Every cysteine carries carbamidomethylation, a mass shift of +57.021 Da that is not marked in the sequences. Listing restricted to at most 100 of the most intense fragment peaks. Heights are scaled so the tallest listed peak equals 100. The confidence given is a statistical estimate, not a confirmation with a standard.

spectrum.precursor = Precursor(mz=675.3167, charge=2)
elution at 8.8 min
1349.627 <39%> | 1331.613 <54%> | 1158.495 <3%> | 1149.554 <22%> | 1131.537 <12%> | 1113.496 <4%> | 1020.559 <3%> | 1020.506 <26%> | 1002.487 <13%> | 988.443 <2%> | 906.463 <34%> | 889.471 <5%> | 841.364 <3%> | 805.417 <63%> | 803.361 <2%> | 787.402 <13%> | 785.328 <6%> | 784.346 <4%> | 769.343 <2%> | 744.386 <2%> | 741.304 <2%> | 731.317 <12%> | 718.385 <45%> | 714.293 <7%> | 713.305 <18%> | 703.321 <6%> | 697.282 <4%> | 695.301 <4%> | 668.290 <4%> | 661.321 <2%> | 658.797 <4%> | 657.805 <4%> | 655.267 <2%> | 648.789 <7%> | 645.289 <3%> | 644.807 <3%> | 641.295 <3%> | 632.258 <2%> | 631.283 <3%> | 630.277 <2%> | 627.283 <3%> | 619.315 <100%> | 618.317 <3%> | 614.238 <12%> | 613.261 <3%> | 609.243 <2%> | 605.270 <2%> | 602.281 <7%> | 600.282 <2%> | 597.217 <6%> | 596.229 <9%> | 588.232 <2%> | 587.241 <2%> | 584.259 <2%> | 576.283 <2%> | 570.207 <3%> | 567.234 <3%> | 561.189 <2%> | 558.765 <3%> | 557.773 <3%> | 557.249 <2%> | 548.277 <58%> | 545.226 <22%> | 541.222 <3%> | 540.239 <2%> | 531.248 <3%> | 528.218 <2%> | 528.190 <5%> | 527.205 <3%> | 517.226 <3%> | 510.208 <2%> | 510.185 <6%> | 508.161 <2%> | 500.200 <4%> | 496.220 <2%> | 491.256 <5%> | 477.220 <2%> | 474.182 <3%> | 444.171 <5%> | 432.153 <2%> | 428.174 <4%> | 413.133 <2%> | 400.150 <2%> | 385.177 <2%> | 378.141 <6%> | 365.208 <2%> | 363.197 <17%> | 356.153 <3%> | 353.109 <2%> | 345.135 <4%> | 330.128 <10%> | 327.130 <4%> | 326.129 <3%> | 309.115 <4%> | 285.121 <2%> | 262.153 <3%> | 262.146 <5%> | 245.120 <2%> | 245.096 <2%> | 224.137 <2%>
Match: AEENTSVAGQTSR [almost certain]
Molecular formula: C52H88N18O24; Calculated mass: 1348.6219 Da; Error: -2.2 ppm; Observed mass: 1348.619 Da; Stretches of unproven order: A1-E2, S12-R13
Annotation: y2+ at 262.153 | y3+ at 363.197 | y4+ at 491.256 | y5+ at 548.277 | y6+ at 619.315 | y7+ at 718.385 | y8+ at 805.417 | y9+ at 906.463 | y10+ at 1020.506 | y11+ at 1149.554 | b3+ at 330.128 | b4+ at 444.171 | b5+ at 545.226 | b6+ at 632.258 | b7+ at 731.317 | y2-NH3+ at 245.120 | y5-NH3+ at 531.248 | y6-NH3+ at 602.281 | y8-H2O+ at 787.402 | y10-H2O+ at 1002.487 | y11-H2O+ at 1131.537 | y12-NH3++ at 631.283 | b5-H2O+ at 527.205 | b5-NH3+ at 528.190 | b6-H2O+ at 614.238 | b7-H2O+ at 713.305 | b7-NH3+ at 714.293 | b8-H2O+ at 784.346 | b8-NH3+ at 785.328 | b9-H2O+ at 841.364 | b12-NH3+ at 1158.495 | a5+ at 517.226 | a7+ at 703.321 | precursor+ at 1349.627 | internal-EENT at 474.182

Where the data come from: Sample species: Flavobacterium johnsoniae. Recorded for this sample: medium: CYE medium. Digest: trypsin. Note that the instrument was timsTOF Pro.